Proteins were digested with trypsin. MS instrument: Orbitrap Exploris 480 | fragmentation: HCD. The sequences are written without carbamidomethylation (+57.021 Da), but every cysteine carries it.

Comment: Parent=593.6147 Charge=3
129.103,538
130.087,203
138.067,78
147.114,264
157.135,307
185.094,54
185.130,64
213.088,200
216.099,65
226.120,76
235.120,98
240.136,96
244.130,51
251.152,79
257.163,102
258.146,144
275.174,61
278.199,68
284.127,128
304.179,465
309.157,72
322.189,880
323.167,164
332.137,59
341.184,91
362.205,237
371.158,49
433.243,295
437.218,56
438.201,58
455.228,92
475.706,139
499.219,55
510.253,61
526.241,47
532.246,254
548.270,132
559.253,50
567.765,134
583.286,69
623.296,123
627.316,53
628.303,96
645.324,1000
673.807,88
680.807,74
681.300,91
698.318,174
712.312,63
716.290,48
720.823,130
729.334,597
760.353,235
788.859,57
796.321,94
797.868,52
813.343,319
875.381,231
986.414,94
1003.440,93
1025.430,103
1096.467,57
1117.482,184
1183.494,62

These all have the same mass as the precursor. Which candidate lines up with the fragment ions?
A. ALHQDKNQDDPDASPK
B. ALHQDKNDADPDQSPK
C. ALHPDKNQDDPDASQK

The answer is C, ALHPDKNQDDPDASQK.

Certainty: 99%
Assignments:
y1-18: 129.103
y1-17: 130.087
y1: 147.114
a2: 157.135
int(PD-28): 185.094
b2: 185.130
int(PD): 213.088
int(SQ): 216.099
int(HP): 235.120
int(DK): 244.130
int(LH): 251.152
y2-18: 257.163
y2-17: 258.146
y2: 275.174
int(PDA): 284.127
b3-18: 304.179
b3: 322.189
y6^2: 323.167
int(PDK): 341.184
y3: 362.205
int(PDAS): 371.158
y4: 433.243
int(PDKN): 455.228
int(PDASQ): 499.219
b9^2: 510.253
y14^3: 532.246
y5: 548.270
b10-17^2: 559.253
b10^2: 567.765
int(PDKNQ): 583.286
y11^2: 623.296
y6-18: 627.316
y6-17: 628.303
y6: 645.324
b12^2: 673.807
y12^2: 680.807
int(PDKNQD): 698.318
y13-17^2: 720.823
y13^2: 729.334
y7: 760.353
y14-18^2: 788.859
y14^2: 797.868
y8: 875.381
y9-17: 986.414
y9: 1003.440
y10: 1117.482